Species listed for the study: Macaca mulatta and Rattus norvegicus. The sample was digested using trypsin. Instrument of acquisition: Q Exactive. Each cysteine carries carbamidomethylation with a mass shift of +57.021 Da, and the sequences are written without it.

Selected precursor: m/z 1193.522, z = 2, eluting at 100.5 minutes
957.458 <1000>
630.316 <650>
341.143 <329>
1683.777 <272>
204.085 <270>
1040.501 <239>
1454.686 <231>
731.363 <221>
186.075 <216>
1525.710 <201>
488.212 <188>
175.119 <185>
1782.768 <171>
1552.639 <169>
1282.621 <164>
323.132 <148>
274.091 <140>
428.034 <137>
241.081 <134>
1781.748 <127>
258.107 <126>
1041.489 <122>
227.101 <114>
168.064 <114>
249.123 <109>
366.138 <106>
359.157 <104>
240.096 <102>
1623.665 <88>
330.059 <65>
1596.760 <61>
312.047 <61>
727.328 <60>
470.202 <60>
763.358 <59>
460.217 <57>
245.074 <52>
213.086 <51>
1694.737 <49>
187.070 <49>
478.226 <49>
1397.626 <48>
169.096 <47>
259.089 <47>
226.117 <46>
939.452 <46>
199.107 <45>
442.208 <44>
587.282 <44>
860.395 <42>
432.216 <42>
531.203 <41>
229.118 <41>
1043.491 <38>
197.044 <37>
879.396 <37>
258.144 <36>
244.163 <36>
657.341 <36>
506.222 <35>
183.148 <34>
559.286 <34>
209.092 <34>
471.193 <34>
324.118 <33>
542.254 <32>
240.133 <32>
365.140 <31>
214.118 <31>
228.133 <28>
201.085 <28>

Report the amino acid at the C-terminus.
R, arginine.

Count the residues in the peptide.
The peptide has 21 residues.

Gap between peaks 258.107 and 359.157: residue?
Measured gap 101.050 versus residue mass 101.048: a match to threonine (T).

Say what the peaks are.
y1 = 175.119; y3 = 432.216; y5 = 630.316; y6 = 731.363; y7 = 860.395; y8 = 957.458; y13 = 1552.639; y14 = 1623.665; y15 = 1694.737; y16 = 1781.748; b2 = 258.107; b3 = 359.157; b4 = 506.222; b7 = 763.358; y8-H2O = 939.452; y9-H3PO4 = 1040.501; y11-H3PO4 = 1282.621; y12-H3PO4 = 1397.626; y13-H3PO4 = 1454.686; y14-H3PO4 = 1525.710; y15-H3PO4 = 1596.760; y16-H3PO4 = 1683.777; b2-H2O = 240.096; b2-NH3 = 241.081; b3-H2O = 341.143; b4-H2O = 488.212; b5-H2O = 587.282; a4 = 478.226; internal-TP = 199.107; internal-PE-H2O = 209.092; internal-PE = 227.101; internal-VSA-H2O = 240.133; internal-DE = 245.074; internal-TF = 249.123; internal-VSA = 258.144

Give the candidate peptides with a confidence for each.
EQTFVSAAGDELT[Phospho]PETPTQER
Confidence: very high
Alternative assignments: none in contention

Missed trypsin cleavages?
Missed sites: 0.